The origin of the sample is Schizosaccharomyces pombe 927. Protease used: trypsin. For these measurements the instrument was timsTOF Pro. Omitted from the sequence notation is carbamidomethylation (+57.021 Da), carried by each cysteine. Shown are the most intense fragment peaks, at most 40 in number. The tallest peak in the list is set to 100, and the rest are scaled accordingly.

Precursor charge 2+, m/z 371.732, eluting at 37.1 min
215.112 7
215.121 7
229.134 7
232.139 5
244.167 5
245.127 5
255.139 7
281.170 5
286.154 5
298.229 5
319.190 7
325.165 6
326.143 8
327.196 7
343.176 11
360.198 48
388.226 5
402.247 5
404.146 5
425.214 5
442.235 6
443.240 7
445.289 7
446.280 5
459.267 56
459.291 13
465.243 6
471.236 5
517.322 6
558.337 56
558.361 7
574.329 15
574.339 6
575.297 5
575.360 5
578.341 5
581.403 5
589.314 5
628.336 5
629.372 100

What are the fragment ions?
  232.14 y2+ +GR
  360.20 y4+ +GA
  459.27 y5+ +V
  558.34 y6+ +V
  629.37 y7+ +A
  215.11 y2-NH3+
  286.15 y3-NH3+
  343.18 y4-NH3+
  442.24 y5-NH3+

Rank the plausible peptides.
IAVVGAGR (99%)

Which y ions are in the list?
y2, y4, y5, y6 and y7.

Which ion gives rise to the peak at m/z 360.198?
It is y4+ at m/z 360.198: the last 4 residues (GAGR), charge 1+.

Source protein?
Protein arginine N-methyltransferase skb1 (skb1, P78963), residues 328 to 335.

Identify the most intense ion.
The ion y7+ gives the peak at m/z 629.372; it corresponds to the last 7 residues (AVVGAGR), charge 1+.